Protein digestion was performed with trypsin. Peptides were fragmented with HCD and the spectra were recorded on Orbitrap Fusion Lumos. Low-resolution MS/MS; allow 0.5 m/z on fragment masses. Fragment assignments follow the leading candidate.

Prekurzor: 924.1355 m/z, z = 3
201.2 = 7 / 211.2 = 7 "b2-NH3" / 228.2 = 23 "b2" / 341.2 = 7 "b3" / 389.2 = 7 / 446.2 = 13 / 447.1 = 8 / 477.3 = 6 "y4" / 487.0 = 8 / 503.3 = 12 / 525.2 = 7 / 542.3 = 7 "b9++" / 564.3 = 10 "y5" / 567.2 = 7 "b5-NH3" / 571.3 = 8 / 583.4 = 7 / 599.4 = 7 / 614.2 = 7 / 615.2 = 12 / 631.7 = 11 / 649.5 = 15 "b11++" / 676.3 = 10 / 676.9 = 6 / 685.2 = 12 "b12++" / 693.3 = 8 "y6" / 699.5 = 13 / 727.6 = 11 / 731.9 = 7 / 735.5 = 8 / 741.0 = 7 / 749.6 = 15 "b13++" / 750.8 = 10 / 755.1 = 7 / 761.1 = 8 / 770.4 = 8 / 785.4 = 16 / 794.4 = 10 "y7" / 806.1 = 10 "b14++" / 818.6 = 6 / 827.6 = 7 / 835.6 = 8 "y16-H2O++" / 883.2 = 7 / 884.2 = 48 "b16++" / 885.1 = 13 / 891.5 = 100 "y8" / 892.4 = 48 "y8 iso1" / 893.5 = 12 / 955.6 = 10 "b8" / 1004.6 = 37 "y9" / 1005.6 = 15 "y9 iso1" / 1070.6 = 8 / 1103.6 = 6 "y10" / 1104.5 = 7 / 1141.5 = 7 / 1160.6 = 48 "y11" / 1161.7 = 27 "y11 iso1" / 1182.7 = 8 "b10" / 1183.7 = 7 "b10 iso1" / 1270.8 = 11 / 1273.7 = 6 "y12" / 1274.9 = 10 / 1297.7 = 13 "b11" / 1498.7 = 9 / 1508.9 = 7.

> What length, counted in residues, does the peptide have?
A total of 25 residues.

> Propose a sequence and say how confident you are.
VQLDQNKEQVDAELGVLPTESAQMK
Estimated probability: 99%

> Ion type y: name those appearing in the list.
y4, y5, y6, y7, y8, y9, y10, y11 and y12.